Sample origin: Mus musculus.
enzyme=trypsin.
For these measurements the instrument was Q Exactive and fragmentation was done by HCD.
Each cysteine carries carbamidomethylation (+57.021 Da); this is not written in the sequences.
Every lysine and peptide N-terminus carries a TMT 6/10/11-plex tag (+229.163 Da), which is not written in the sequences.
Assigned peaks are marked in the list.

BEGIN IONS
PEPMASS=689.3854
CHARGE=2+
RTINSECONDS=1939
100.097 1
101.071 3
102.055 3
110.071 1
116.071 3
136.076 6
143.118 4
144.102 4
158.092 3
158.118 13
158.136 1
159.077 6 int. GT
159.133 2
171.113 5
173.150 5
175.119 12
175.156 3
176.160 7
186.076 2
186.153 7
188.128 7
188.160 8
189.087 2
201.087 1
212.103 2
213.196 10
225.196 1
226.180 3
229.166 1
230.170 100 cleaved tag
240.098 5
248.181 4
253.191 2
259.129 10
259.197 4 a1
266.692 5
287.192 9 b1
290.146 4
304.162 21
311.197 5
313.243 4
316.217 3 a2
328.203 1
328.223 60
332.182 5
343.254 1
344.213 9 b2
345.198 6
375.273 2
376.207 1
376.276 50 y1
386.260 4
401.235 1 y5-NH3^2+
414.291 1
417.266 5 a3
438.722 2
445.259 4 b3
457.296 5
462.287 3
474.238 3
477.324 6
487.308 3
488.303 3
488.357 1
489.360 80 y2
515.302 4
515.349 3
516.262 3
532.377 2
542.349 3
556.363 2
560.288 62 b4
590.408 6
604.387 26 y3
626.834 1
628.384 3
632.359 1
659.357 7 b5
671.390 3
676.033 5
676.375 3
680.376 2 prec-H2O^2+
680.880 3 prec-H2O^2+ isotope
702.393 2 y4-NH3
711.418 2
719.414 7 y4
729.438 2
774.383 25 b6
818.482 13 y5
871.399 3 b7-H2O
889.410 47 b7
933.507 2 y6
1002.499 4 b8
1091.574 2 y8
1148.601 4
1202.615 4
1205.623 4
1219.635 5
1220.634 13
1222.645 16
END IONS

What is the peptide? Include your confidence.
GGTDVDDLK
Assignment confidence: 99%
Lower-ranked matches: n/a

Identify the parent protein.
Isoform 3 of Kinesin-like protein KIF1B (Kif1b, Q60575-3), residues 812 to 820.